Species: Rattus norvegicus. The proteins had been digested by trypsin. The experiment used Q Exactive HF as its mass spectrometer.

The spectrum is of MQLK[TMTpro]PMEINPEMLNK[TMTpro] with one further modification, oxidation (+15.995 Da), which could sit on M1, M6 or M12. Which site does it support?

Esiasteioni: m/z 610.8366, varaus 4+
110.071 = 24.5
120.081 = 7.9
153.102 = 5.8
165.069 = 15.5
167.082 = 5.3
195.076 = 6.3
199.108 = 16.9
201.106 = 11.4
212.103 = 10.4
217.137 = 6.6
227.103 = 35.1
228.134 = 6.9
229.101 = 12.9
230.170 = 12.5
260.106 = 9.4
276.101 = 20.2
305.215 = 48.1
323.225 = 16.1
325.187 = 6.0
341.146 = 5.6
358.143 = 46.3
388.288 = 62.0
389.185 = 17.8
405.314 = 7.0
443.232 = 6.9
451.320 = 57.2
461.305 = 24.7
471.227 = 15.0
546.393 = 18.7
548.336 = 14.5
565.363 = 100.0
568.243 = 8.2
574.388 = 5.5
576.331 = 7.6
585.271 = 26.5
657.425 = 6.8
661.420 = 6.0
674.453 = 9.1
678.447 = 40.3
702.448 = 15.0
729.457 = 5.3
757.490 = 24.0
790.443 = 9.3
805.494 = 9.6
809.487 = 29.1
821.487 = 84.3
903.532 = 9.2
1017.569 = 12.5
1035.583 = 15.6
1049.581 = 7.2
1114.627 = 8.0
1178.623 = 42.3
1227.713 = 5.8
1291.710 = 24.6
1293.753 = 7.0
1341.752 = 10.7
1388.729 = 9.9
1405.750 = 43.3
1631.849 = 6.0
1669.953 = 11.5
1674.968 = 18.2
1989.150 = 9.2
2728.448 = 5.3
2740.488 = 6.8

When tested against b(2) at 276.101, b(3) at 389.185 and b(4) at 821.487, the placement at M1 holds and the placement at M6 does not. Ion(s) b(4) at 821.487, b(7) at 1178.623 and b(9) at 1405.750: match for M1, no match for M12. M1 is the modified position, so the peptide reads M[Oxidation]QLK[TMTpro]PMEINPEMLNK[TMTpro].

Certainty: 0.99
Fragment ions:
451.32  y(1) +K[TMTpro]
565.36  y(2) +N
678.45  y(3) +L
809.49  y(4) +M
1035.58  y(6) +PE
276.10  b(2) +M[Oxidation]Q
389.19  b(3) +L
821.49  b(4) +K[TMTpro]
1049.58  b(6) +PM
1178.62  b(7) +E
1291.71  b(8) +I
1405.75  b(9) +N
1631.85  b(11) +PE
548.34  y(2)-NH3
661.42  y(3)-NH3
1017.57  y(6)-H2O
212.10  b(2)-CH4SO
325.19  b(3)-CH4SO
757.49  b(4)-CH4SO
1114.63  b(7)-CH4SO
1227.71  b(8)-CH4SO
1341.75  b(9)-CH4SO
1388.73  b(9)-NH3
199.11  internal PE-CO
201.11  internal PM-CO
227.10  internal PE
228.13  internal IN
229.10  internal PM
341.15  internal NPE
358.14  internal PME
471.23  internal PMEI
546.39  internal LK[TMTpro]
585.27  internal PMEIN
674.45  internal QLK[TMTpro]
790.44  internal K[TMTpro]PME
305.22  cleaved tag